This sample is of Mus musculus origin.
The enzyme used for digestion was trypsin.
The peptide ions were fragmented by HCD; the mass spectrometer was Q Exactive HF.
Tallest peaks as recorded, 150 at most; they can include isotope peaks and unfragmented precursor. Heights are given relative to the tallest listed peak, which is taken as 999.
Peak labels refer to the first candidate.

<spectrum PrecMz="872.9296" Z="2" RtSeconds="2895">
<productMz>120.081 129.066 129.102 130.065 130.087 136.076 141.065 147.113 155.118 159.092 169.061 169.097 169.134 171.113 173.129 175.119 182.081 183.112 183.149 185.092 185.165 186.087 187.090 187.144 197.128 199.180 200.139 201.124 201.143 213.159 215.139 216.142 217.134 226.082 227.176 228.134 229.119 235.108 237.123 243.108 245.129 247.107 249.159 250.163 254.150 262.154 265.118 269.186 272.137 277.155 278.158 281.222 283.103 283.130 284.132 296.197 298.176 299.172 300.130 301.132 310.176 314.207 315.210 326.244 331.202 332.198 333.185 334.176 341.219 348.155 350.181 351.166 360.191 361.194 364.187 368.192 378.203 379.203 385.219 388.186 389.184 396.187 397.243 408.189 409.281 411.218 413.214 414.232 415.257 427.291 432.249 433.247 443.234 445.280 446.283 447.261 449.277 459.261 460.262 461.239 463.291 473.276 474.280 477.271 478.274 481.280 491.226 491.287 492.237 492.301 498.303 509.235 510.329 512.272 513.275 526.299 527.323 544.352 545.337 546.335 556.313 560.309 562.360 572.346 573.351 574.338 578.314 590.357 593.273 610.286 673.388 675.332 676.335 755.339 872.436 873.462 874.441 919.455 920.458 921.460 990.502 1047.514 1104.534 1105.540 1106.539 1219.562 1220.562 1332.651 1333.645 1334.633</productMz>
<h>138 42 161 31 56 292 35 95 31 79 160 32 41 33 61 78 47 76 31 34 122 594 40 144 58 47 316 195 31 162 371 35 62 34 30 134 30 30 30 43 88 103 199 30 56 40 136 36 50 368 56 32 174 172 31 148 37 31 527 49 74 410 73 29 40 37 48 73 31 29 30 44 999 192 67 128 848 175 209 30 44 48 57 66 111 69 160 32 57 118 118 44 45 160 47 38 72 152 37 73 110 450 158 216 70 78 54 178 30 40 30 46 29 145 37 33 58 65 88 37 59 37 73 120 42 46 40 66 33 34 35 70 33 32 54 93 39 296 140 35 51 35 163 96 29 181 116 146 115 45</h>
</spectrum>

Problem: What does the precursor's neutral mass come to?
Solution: That works out to 1743.845 Da: (m/z − 1.00728) × 2.

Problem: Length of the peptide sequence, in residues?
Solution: Residue count: 16.

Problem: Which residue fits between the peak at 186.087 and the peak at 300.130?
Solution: That is a gap of 114.043, so it matches asparagine (N) (residue mass 114.043).

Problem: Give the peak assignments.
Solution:
mz,ion
120.081,immonium F
129.102,y1-H2O
130.087,y1-NH3
136.076,immonium Y
147.113,y1
169.061,b2-NH3
186.087,b2
187.090,b2 M+1
272.137,a3
283.103,b3-NH3
300.130,b3
301.132,b3 M+1
310.176,y2
341.219,internal NIL
385.219,a4
396.187,b4-NH3
408.189,internal PFY
413.214,b4
498.303,a5
512.272,y4
513.275,y4 M+1
526.299,b5
610.286,y11(2+)
675.332,y5
676.335,y5 M+1
919.455,y7
920.458,y7 M+1
921.460,y7 M+2
1047.514,y9
1104.534,y10
1105.540,y10 M+1
1106.539,y10 M+2
1219.562,y11
1220.562,y11 M+1
1332.651,y12
1333.645,y12 M+1

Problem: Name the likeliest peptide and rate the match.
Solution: GQNILDGGAPFYTTYK
Estimated confidence: high
Alternative assignments: n/a

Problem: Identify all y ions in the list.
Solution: y1, y2, y4, y5, y7, y9, y10, y11 and y12.

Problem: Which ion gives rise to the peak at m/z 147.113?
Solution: Ion: y1. m/z: 147.113. Corresponds to the last residue (K), charge 1+.